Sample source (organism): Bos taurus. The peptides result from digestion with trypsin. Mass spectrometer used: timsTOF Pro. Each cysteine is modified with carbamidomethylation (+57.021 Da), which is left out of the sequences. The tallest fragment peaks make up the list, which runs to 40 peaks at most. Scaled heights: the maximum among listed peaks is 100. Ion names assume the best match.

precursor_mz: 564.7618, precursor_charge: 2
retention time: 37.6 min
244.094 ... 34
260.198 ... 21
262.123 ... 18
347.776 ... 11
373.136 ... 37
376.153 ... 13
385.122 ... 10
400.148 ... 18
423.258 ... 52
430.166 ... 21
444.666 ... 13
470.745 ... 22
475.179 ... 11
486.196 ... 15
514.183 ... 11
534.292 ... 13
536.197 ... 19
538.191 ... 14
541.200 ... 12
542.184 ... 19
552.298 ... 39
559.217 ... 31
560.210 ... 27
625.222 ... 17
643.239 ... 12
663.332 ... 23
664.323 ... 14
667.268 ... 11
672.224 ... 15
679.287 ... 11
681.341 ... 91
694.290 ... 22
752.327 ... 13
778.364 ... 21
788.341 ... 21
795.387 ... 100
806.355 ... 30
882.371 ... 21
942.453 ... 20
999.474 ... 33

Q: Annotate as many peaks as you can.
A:
- y6, 795.387
- y5, 681.341
- y3, 423.258
- y4, 552.298
- int NEE, 373.136
- int NE, 244.094
- y8, 999.474
- b5-H2O, 559.217
- y5-H2O, 663.332
- b4-H2O, 430.166
- y2, 260.198
- y6-NH3, 778.364
- y7, 942.453
- int NEEY, 536.197
- y5-NH3, 664.323
- y4-H2O, 534.292

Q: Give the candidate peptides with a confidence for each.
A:
- EGFNEEYLK	0.99

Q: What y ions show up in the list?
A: y2, y3, y4, y5, y6, y7 and y8.